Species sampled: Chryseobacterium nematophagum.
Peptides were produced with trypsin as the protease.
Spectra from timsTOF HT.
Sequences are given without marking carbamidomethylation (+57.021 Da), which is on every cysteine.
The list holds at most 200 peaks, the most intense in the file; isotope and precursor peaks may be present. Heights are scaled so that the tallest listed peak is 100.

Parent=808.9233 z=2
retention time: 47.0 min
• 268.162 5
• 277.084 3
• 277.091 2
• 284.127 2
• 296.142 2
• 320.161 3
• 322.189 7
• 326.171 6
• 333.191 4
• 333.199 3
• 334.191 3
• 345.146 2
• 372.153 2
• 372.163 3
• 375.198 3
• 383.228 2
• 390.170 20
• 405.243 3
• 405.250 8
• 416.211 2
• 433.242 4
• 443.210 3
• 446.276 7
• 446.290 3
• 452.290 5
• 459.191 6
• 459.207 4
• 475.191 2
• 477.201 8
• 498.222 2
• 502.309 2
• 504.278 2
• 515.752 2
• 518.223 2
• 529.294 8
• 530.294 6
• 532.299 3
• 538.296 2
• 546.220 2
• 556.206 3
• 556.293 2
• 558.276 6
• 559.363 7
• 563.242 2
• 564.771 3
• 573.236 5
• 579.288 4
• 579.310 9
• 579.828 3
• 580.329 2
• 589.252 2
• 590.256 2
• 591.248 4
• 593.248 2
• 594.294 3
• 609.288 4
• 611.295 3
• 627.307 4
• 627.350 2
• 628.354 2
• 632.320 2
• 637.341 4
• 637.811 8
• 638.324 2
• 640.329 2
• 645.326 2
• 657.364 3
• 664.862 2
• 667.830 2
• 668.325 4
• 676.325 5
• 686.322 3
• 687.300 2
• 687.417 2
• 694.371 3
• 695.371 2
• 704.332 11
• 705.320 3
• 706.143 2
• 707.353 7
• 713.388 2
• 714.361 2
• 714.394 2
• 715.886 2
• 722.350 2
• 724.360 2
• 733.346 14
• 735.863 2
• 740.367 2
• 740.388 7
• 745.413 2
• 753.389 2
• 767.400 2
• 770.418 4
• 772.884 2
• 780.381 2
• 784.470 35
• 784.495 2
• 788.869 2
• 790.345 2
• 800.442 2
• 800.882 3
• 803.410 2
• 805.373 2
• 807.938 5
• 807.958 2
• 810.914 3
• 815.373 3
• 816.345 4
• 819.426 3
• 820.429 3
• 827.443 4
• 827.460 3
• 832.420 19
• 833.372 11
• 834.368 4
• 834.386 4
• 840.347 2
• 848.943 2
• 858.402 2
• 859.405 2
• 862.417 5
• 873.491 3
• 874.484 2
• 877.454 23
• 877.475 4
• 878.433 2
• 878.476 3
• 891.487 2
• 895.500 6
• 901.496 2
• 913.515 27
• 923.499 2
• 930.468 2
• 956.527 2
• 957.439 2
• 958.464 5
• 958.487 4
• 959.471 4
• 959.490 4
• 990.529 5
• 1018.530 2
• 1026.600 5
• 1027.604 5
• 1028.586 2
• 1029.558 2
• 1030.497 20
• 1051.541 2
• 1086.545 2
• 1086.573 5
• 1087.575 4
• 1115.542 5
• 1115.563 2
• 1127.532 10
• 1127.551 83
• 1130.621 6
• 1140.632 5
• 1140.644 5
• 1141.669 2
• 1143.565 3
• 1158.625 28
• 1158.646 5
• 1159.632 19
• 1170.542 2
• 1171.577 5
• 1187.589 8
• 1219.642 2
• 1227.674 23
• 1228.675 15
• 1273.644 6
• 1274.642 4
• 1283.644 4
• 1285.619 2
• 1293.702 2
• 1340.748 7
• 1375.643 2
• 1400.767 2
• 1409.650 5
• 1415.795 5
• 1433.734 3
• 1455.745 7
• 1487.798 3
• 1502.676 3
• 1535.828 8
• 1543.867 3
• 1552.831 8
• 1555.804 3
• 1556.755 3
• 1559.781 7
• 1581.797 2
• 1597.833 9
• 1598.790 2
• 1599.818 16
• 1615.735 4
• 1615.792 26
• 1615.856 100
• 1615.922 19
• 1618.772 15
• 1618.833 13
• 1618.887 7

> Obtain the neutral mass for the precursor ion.
Neutral mass: 1615.832 Da; formula: (m/z − 1.00728) × 2.

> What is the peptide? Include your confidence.
M[Oxidation]ELSNIEPQIIWK
How sure: 99%

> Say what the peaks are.
784.470 is y6 | 913.515 is y7 | 1227.674 is y10 | 390.170 is b3 | 1228.675 is y10 isotope | 704.332 is b6 | 833.372 is b7 | 477.201 is b4 | 1340.748 is y11 | 446.276 is y3 | 559.363 is y4 | 459.191 is b4-H2O | 326.171 is b3-CH4SO | 895.500 is y7-H2O | 1140.644 is y9 | 1027.604 is y8 isotope | 573.236 is b5-H2O | 1026.600 is y8 | 1171.577 is b10 | 452.290 is internal-PQII | 816.345 is b7-NH3 | 591.248 is b5 | 333.191 is y2 | 1143.565 is a10 | 372.163 is b3-H2O | 686.322 is b6-H2O | 815.373 is b7-H2O | 277.084 is b2 | 805.373 is a7 | 640.329 is b6-CH4SO | 687.300 is b6-NH3 | 687.417 is y5

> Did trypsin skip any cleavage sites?
None present.

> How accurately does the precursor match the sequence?
The calculated m/z comes out at 808.9213, for an error of +2.5 ppm.

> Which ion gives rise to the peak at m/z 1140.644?
The signal at m/z 1140.644 corresponds to y9, namely the last 9 residues (NIEPQIIWK), charge 1+.